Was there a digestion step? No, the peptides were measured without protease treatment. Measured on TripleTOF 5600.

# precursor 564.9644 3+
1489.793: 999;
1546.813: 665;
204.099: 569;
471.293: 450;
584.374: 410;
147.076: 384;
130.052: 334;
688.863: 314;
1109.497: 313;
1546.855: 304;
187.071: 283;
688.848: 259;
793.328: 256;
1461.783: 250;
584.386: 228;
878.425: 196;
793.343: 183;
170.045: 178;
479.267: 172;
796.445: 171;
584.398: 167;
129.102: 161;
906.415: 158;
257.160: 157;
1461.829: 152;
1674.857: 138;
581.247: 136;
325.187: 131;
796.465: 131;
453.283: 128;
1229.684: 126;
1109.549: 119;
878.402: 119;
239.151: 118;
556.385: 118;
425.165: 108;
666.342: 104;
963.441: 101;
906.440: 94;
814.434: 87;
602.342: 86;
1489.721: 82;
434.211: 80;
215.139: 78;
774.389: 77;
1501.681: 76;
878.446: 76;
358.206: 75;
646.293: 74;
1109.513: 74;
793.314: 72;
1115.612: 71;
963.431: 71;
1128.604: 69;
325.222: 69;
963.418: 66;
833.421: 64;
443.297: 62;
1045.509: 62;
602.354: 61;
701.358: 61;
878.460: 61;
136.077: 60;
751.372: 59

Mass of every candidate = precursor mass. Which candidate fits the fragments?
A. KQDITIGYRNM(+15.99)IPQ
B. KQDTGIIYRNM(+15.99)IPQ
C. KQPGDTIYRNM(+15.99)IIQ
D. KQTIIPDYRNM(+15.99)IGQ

D, sequence KQTIIPDYRNM(+15.99)IGQ. b and y ions with a match: 4 for A, 4 for B, 3 for C and 13 for D.

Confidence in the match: secure, 99%
Peak annotations:
y1-NH3 130.052
Y immonium 136.077
y1 147.076
y2-NH3 187.071
y2 204.099
int(TI) 215.139
b2-H2O 239.151
b2 257.160
b3 358.206
int(YRN) 434.211
a4 443.297
b4-H2O 453.283
b4 471.293
int(YRNM(+15.99)) 581.247
b5 584.374
int(PDYRN) 646.293
b11 2+ 688.848
y13-NH3 2+ 774.389
int(PDYRNM(+15.99)) 793.328
b7 796.465
y7-CH4SO 833.421
y9-CH4SO 1045.509
y9 1109.497
b9 1115.612
b10 1229.684
a12 1461.783
b12 1489.793
b13 1546.813